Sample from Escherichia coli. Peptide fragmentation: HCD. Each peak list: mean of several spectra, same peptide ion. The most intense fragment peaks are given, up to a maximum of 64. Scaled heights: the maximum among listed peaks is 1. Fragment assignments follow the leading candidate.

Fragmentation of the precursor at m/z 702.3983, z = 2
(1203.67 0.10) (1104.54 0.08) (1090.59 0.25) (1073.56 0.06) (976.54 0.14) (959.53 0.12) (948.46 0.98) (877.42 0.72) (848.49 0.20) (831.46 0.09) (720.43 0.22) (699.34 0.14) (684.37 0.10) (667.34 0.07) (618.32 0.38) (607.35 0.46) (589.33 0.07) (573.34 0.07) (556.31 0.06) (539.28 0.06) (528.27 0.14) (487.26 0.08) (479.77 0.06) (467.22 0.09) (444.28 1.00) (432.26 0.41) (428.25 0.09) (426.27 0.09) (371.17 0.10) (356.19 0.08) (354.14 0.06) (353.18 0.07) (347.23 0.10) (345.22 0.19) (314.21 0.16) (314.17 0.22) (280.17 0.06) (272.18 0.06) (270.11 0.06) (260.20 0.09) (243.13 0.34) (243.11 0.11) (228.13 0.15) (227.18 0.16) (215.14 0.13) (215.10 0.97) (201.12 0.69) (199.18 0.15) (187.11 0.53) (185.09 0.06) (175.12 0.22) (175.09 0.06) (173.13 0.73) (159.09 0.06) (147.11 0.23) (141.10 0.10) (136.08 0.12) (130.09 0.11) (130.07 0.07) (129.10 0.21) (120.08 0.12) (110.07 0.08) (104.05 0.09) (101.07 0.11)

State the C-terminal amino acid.
Lysine (K)

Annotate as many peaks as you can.
147.11 -> y1, 260.20 -> y2, 347.23 -> y3, 444.28 -> y4, 607.35 -> y5, 720.43 -> y6, 848.49 -> y7, 976.54 -> y8, 1090.59 -> y9, 1203.67 -> y10, 201.12 -> b2, 314.21 -> b3, 428.25 -> b4, 556.31 -> b5, 684.37 -> b6, 129.10 -> y1-H2O, 130.09 -> y1-NH3, 426.27 -> y4-H2O, 589.33 -> y5-H2O, 831.46 -> y7-NH3, 959.53 -> y8-NH3, 479.77 -> y8-H2O++, 1073.56 -> y9-NH3, 539.28 -> b5-NH3, 667.34 -> b6-NH3, 173.13 -> a2, 185.09 -> internal-PS, 199.18 -> internal-LL-CO, 227.18 -> internal-LL, 228.13 -> internal-LN, 243.11 -> internal-NQ, 356.19 -> internal-LNQ, 371.17 -> internal-NQQ, 101.07 -> Imm-Q, 136.08 -> Imm-Y

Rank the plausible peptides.
SLLNQQIYPSIK [confident]